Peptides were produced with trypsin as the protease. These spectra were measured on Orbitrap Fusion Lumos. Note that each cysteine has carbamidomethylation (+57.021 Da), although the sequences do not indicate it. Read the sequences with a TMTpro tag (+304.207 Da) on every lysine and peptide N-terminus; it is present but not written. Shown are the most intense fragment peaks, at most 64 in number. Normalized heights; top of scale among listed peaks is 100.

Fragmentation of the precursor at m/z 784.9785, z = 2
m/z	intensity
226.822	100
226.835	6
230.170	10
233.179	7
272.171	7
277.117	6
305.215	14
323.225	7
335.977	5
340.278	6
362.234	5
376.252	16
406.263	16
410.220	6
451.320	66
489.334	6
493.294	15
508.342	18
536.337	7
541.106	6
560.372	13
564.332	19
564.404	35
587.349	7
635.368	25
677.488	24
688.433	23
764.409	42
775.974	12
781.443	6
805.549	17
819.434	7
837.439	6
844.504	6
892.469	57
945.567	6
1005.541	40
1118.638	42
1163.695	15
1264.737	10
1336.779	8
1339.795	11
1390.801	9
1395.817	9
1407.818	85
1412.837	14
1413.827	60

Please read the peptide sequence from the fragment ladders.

The precursor, m/z 784.9785 with charge state 2+, has neutral mass 1567.942 Da.

Here is the y series, read from the C-terminus and starting from water plus a proton (19.018):
y1 451.320: +432.302 = K(+304.21)
y2 564.404: +113.084 = L/I
y3 677.488: +113.084 = L/I
y4 805.549: +128.061 = Q
y? 1163.695: +358.146 = a gap, not read here
The last y ion falls 405.25 short of MH+, which corresponds to T with the terminal +304.21

Reading the b ions from the N-terminus, with a proton (1.007) as the start:
b1 406.263: +405.256 = T with the terminal +304.21
b2 493.294: +87.031 = S
b3 564.332: +71.038 = A
b4 635.368: +71.036 = A
b5 764.409: +129.041 = E
b6 892.469: +128.060 = Q
b8 1118.638: +226.169 = maybe L/I + L/I
Last b -> MH+ - H2O (whole peptide): 432.30 = K(+304.21)

TSAAEQLLK is the matched peptide, and its calculated mass is 1567.943 Da. Telling L from I takes more than these masses.

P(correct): 99%
Matched peaks:
  451.320 y1
  892.469 b6
  764.409 b5
  1118.638 b8
  564.404 y2
  635.368 b4
  677.488 y3
  564.332 b3
  805.549 y4
  406.263 b1
  1163.695 y8
  493.294 b2
  305.215 tag ion
  775.974 p-H2O(2+)
  536.337 a3